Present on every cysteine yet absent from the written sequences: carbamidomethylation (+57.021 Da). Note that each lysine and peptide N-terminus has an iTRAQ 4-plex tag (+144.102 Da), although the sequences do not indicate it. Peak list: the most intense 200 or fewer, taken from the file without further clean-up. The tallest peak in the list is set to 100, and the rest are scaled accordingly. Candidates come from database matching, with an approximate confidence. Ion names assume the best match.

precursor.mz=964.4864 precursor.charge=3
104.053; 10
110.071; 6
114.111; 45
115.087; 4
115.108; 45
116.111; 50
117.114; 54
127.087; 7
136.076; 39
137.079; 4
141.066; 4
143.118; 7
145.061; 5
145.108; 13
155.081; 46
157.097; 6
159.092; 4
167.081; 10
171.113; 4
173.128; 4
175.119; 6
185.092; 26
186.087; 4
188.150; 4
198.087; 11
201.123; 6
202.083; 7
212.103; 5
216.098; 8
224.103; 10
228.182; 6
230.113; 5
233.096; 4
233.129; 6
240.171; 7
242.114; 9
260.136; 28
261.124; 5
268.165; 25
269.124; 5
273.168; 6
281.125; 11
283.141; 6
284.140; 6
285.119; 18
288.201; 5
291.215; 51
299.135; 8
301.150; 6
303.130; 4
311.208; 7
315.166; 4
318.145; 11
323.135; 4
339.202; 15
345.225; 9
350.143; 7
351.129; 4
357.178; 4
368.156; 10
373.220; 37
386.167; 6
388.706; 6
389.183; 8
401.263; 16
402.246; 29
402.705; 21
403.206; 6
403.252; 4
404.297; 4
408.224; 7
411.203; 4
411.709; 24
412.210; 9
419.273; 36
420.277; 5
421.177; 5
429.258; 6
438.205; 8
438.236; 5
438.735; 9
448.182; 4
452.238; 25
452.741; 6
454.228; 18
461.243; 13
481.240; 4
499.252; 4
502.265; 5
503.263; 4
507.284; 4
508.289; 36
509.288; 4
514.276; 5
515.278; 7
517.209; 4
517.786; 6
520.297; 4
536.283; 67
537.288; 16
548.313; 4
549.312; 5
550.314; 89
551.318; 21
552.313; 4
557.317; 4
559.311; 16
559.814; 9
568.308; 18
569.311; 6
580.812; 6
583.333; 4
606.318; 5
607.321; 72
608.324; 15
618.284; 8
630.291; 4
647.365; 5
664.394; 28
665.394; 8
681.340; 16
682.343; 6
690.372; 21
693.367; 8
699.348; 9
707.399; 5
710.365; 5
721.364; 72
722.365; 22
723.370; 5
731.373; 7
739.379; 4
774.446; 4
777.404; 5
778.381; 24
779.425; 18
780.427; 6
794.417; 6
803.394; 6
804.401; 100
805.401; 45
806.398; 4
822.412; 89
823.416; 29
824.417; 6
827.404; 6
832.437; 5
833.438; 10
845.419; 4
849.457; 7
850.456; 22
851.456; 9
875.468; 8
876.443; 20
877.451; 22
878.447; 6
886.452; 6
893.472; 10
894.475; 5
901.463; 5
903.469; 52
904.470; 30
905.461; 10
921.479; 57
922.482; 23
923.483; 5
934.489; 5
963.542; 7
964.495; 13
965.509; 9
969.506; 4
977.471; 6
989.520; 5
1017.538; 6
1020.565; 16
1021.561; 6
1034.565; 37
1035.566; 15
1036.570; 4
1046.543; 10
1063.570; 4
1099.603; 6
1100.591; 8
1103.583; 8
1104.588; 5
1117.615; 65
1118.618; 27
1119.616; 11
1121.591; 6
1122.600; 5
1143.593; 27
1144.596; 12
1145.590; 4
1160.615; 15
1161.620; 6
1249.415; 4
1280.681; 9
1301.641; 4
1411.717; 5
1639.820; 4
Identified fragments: y1 at 291.215, y2 at 419.273, y3 at 550.314, y4 at 707.399, y8 at 1063.570, y9 at 1160.615, y9++ at 580.812, b1 at 260.136, b2 at 373.220, b3 at 536.283, b4 at 607.321, b5 at 721.364, b6 at 822.412, b7 at 921.479, b8 at 1034.565, b9 at 1121.591, y2-H2O at 401.263, y2-NH3 at 402.246, y4-NH3 at 690.372, y6-NH3 at 876.443, y7-NH3 at 989.520, y8-NH3 at 1046.543, y9-NH3 at 1143.593, y17-NH3++ at 977.471, b6-H2O at 804.401, b7-H2O at 903.469, b8-NH3 at 1017.538, b9-H2O at 1103.583, a2 at 345.225, a3 at 508.289, a5 at 693.367, a6 at 794.417, PG-CO internal at 127.087, GI-CO internal at 143.118, SG internal at 145.061, PG internal at 155.081, GI internal at 171.113, TV-CO internal at 173.128, AN internal at 186.087, NT-H2O internal at 198.087, TV internal at 201.123, SGG internal at 202.083, NT internal at 216.098, TM internal at 233.096, YP-CO internal at 233.129, YP internal at 261.124, PGI internal at 268.165, SGGT internal at 303.130, NTV internal at 315.166, YPG internal at 318.145, PGIA internal at 339.202, GIAD internal at 357.178, PGIAD internal at 454.228, M immonium at 104.053, Y immonium at 136.076, intact tag at 145.108, reporter at 114.111, reporter at 115.108, reporter at 116.111, reporter at 117.114, Y immonium M+1 at 137.079, y2-NH3 M+1 at 403.252, y2 M+1 at 420.277, a3 M+1 at 509.288, b3 M+1 at 537.288, y3 M+1 at 551.318, b4 M+1 at 608.324, b5 M+1 at 722.365, b5 M+2 at 723.370, b6-H2O M+1 at 805.401, b6-H2O M+2 at 806.398, b6 M+1 at 823.416, b6 M+2 at 824.417, y6-NH3 M+1 at 877.451, y6-NH3 M+2 at 878.447, b7-H2O M+1 at 904.470, b7 M+1 at 922.482, b7 M+2 at 923.483, b8 M+1 at 1035.566, b8 M+2 at 1036.570, b9-H2O M+1 at 1104.588, b9 M+1 at 1122.600, y9-NH3 M+1 at 1144.596, y9-NH3 M+2 at 1145.590, y9 M+1 at 1161.620
Potential peptides:
  DLYANTVLSGGTTMYPGIADR(+0.98)MQK - very low
  DLYANTVLSGGTTMYPGLADR(+0.98)MQK - very low
  DLYANTVLSGGTTMYPGIDAR(+0.98)MQK - very low
Measured neutral mass: 2890.437 Da

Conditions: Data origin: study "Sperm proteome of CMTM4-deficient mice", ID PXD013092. The specimen is from Mus musculus. Digestion protease: trypsin. The data come from Q Exactive.